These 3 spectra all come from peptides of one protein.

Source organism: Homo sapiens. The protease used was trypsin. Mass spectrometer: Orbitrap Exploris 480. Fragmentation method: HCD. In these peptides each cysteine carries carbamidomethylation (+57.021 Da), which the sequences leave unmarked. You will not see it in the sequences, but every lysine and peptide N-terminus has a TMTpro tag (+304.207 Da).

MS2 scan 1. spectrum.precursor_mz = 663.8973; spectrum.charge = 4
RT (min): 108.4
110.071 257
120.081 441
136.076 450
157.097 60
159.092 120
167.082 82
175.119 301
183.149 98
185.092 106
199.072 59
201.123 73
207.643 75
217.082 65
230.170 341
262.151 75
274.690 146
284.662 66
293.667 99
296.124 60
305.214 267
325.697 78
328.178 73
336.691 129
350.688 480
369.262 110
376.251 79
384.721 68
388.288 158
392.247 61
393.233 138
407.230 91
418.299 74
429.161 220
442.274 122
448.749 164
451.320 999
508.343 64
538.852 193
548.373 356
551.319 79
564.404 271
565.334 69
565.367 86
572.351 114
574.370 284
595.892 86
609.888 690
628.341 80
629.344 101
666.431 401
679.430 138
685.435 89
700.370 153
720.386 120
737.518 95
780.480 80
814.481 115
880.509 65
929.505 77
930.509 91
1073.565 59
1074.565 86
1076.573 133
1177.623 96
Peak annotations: 451.320 (y1 +K), 564.404 (y2 +L), 679.430 (y3 +D), 780.480 (y4 +T), 737.518 (b1 +K), 369.262 (b1^2+), 538.852 (b4^2+ +PLE), 574.370 (b5^2+ +A), 609.888 (b6^2+ +A), 666.431 (b7^2+ +L), 880.509 (b11^2+), 565.367 (b5-H2O^2+), 814.481 (b10-NH3^2+), 429.161 (int. PSED), 305.214 (whole tag)
Best candidate: KPLEAALPSEDLTDLK
Est. probability: 99%

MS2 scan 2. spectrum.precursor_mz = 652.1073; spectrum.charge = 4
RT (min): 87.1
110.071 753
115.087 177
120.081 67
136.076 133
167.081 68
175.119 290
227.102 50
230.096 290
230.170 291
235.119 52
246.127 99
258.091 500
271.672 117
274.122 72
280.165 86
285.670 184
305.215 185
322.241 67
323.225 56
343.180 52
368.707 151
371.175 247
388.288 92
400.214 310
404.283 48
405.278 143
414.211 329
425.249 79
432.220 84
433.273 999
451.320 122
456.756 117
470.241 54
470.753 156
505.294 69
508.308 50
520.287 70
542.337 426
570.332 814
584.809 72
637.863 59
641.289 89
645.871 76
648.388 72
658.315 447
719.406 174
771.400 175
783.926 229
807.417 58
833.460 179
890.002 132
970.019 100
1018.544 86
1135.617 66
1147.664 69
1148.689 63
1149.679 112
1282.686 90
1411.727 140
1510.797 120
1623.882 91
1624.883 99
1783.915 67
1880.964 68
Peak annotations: 175.119 (y1 +R), 432.220 (y3 +QE), 658.315 (y5 +PE), 771.400 (y6 +L), 645.871 (y8^2+ +SK), 719.406 (y9^2+ +F), 783.926 (y10^2+ +E), 833.460 (y11^2+ +V), 890.002 (y12^2+ +L), 970.019 (y13^2+ +C), 1018.544 (y14^2+ +P), 433.273 (b1 +Q), 570.332 (b2 +H), 285.670 (b2^2+), 414.211 (b4^2+ +PC), 470.753 (b5^2+ +L), 520.287 (b6^2+ +V), 584.809 (b7^2+ +E), 641.289 (y5-NH3), 405.278 (a1), 542.337 (a2), 227.102 (int. PE), 230.096 (int. PC-CO), 235.119 (int. HP), 246.127 (int. CL-CO), 258.091 (int. PC), 274.122 (int. CL), 371.175 (int. PCL), 470.241 (int. PCLV), 110.071 (Imm-H), 120.081 (Imm-F), 305.215 (whole tag)
Best candidate: QHPCLVEFSKLPEQER
Est. probability: 99%

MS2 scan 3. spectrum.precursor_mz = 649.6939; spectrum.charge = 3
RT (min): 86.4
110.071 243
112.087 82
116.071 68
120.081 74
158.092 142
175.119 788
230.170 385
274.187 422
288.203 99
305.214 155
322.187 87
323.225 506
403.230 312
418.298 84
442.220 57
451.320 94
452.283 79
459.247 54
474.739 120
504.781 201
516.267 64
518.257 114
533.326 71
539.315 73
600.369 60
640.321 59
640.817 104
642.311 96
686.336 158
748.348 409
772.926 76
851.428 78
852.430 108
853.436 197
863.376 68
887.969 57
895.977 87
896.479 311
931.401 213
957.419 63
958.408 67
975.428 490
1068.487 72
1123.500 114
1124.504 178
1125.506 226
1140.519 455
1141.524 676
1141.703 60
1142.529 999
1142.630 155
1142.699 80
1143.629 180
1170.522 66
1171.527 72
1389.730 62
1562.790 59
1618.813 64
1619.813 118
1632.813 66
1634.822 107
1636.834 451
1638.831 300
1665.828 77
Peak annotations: 175.119 (y1 +R), 274.187 (y2 +V), 403.230 (y3 +E), 518.257 (y4 +D), 748.348 (y6 +TE), 863.376 (y7 +D), 452.283 (b1 +F), 539.315 (b2 +S), 600.369 (b5^2+ +LKD), 772.926 (b8^2+ +TED), 158.092 (y1-NH3), 112.087 (Imm-R-NH3), 120.081 (Imm-F), 305.214 (whole tag)
Best candidate: FSLKDTEDEVR
Est. probability: 99%

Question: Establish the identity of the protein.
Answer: Ryanodine receptor 2 (RYR2, Q92736).